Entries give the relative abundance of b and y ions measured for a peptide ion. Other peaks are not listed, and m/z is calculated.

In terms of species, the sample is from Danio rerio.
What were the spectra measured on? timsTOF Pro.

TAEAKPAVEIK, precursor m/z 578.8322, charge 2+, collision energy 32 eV
260.197 (19) [y2]
302.135 (28) [b3]
373.172 (19) [b4]
389.239 (15) [y3]
488.308 (3) [y4]
501.267 (12) [b5]
559.345 (10) [y5]
598.320 (18) [b6]
656.398 (100) [y6]
669.357 (14) [b7]
768.425 (9) [b8]
784.493 (33) [y7]
855.530 (7) [y8]
897.468 (10) [b9]
984.572 (2) [y9]
1010.552 (10) [b10]
1055.609 (10) [y10]

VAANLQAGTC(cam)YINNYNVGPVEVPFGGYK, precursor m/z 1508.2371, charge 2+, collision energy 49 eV
310.176 (92) [y2]
356.193 (63) [b4]
367.198 (44) [y3]
424.219 (59) [y4]
469.277 (92) [b5]
571.287 (56) [y5]
597.336 (42) [b6]
668.340 (96) [y6]
668.373 (96) [b7]
725.394 (100) [b8]
767.409 (52) [y7]
826.442 (41) [b9]
896.451 (49) [y8]
986.472 (58) [b10]
1149.536 (36) [b11]
1149.594 (12) [y11]
1248.662 (49) [y12]
1262.620 (12) [b12]
1362.705 (33) [y13]
1376.663 (12) [b13]

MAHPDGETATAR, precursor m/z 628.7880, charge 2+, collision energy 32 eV
340.144 (36) [b3]
552.224 (51) [b5]
705.353 (80) [y7]
820.380 (35) [y8]
917.432 (100) [y9]

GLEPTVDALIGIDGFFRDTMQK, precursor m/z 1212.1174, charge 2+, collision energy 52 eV
275.171 (48) [y2]
498.256 (96) [b5]
507.260 (84) [y4]
597.324 (22) [b6]
712.351 (100) [b7]
783.388 (18) [b8]
1009.556 (18) [b10]
1066.578 (64) [b11]
1129.546 (100) [y9]
1179.662 (18) [b12]
1294.689 (38) [b13]
1351.710 (38) [b14]
1414.678 (18) [y12]

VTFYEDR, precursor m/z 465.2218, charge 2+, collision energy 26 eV
290.146 (10) [y2]
419.188 (22) [y3]
582.252 (93) [y4]
640.298 (3) [b5]
729.320 (100) [y5]
830.368 (21) [y6]

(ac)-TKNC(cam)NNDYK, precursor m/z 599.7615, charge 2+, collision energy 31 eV
272.160 (46) [b2]
310.176 (100) [y2]
386.203 (82) [b3]
425.203 (52) [y3]
539.246 (14) [y4]
546.234 (48) [b4]
653.289 (43) [y5]
660.277 (22) [b5]
774.320 (48) [b6]
813.320 (11) [y6]
889.347 (52) [b7]
927.362 (43) [y7]
1052.410 (29) [b8]
1055.458 (20) [y8]

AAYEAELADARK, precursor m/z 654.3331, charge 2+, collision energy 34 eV
303.214 (77) [y2]
306.145 (58) [b3]
374.251 (62) [y3]
435.187 (39) [b4]
489.278 (50) [y4]
560.315 (88) [y5]
635.267 (12) [b6]
673.399 (56) [y6]
748.351 (45) [b7]
802.442 (44) [y7]
819.388 (39) [b8]
873.479 (100) [y8]
1002.521 (11) [y9]
1165.585 (11) [y10]

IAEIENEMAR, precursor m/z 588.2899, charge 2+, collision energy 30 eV
314.171 (35) [b3]
377.197 (68) [y3]
427.255 (93) [b4]
506.239 (39) [y4]
556.298 (49) [b5]
620.282 (47) [y5]
749.325 (33) [y6]
862.409 (100) [y7]
991.451 (63) [y8]
1062.488 (74) [y9]

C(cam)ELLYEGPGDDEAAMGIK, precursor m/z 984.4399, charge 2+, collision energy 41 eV
290.081 (94) [b2]
317.218 (92) [y3]
403.165 (100) [b3]
448.259 (30) [y4]
516.249 (28) [b4]
519.296 (17) [y5]
590.333 (13) [y6]
679.312 (42) [b5]
719.376 (4) [y7]
808.355 (24) [b6]
834.403 (23) [y8]
865.376 (14) [b7]
962.429 (24) [b8]
1006.451 (10) [y10]
1019.450 (18) [b9]
1103.504 (20) [y11]
1134.477 (18) [b10]
1160.525 (13) [y12]
1289.568 (18) [y13]
1452.631 (5) [y14]
1565.715 (10) [y15]

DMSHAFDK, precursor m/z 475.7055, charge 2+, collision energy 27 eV
262.140 (13) [y2]
334.107 (59) [b3]
409.208 (100) [y3]
471.166 (61) [b4]
480.245 (94) [y4]
542.203 (38) [b5]
617.304 (80) [y5]
704.336 (100) [y6]
804.298 (63) [b7]
835.377 (14) [y7]

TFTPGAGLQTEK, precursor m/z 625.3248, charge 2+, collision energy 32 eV
249.123 (62) [b2]
350.171 (48) [b3]
377.203 (25) [y3]
505.262 (40) [y4]
618.346 (10) [y5]
632.304 (31) [b7]
675.367 (27) [y6]
745.388 (23) [b8]
746.404 (32) [y7]
803.426 (41) [y8]
900.479 (100) [y9]
1001.526 (40) [y10]

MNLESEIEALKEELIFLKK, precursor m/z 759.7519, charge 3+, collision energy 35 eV
246.091 (42) [b2]
359.175 (30) [b3]
388.292 (34) [y3]
488.217 (10) [b4]
535.360 (28) [y4]
574.358 (38) [y9^2]
630.900 (25) [y10^2]
648.444 (30) [y5]
666.419 (45) [y11^2]
704.292 (23) [b6]
761.528 (31) [y6]
787.482 (13) [y13^2]
817.376 (15) [b7]
852.003 (50) [y14^2]
890.571 (15) [y7]
895.519 (49) [y15^2]
960.040 (100) [y16^2]
1016.582 (45) [y17^2]
1019.614 (9) [y8]
1073.604 (38) [y18^2]
1147.708 (18) [y9]
1260.793 (7) [y10]
1460.872 (20) [y12]

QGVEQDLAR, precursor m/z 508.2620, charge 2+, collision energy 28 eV
246.156 (26) [y2]
285.156 (20) [b3]
359.240 (40) [y3]
414.198 (23) [b4]
474.267 (100) [y4]
602.326 (54) [y5]
657.284 (8) [b6]
731.368 (44) [y6]
830.437 (46) [y7]
841.405 (12) [b8]
887.458 (17) [y8]